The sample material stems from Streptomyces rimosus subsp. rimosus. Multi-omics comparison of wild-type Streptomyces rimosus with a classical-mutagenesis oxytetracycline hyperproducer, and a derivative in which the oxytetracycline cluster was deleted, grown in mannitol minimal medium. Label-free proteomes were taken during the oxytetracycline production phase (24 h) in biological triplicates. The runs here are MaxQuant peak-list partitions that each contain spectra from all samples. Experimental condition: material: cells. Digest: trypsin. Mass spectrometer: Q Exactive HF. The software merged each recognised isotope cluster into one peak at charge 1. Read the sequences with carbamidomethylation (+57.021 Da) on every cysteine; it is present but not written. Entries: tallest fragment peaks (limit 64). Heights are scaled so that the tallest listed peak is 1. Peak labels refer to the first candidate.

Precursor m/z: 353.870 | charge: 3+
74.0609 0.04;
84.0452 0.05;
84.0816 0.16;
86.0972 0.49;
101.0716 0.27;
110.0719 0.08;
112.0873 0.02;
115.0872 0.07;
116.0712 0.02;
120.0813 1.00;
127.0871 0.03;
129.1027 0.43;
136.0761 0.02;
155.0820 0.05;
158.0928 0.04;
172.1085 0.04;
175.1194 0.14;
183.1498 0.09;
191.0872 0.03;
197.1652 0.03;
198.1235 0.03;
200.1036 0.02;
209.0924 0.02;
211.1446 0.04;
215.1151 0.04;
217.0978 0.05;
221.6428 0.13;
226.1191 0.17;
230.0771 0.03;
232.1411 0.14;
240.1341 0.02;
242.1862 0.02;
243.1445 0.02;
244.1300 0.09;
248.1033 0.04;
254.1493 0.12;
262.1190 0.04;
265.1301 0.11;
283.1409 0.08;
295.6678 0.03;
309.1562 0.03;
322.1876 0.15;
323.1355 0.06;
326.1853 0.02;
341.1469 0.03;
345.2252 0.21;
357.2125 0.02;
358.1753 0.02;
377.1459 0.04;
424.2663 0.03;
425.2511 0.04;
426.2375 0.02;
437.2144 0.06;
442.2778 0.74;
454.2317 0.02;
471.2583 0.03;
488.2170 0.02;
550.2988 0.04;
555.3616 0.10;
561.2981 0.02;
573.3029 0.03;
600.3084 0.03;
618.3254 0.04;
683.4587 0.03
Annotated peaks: 84.0816: immonium K-NH3, 86.0972: immonium L/I, 112.0873: immonium R-NH3, 120.0813: immonium F, 158.0928: y1-NH3, 175.1194: y1, 183.1498: IP-CO internal, 211.1446: IP internal, 215.1151: y2-NH3, 221.6428: y4++, 230.0771: ND internal, 232.1411: y2, 242.1862: KI internal, 244.1300: DK internal, 262.1190: b2, 345.2252: y3, 357.2125: DKI internal, 358.1753: NDK internal, 377.1459: b3, 424.2663: y4-H2O, 425.2511: y4-NH3, 442.2778: y4, 471.2583: NDKI internal, 488.2170: b4-NH3, 555.3616: y5, 618.3254: b5, 683.4587: y6
Sequences that fit: {"FNDKIPLGR": "very strong"}
Calculated monoisotopic mass: 1058.5873 Da
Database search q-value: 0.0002
Protein: Ketoacyl reductase (actIII1, A0ABY3YSU2)
Taxon: Streptomyces rimosus
Precursor neutral mass: 1058.588 Da
Stretches of unproven order: F1-N2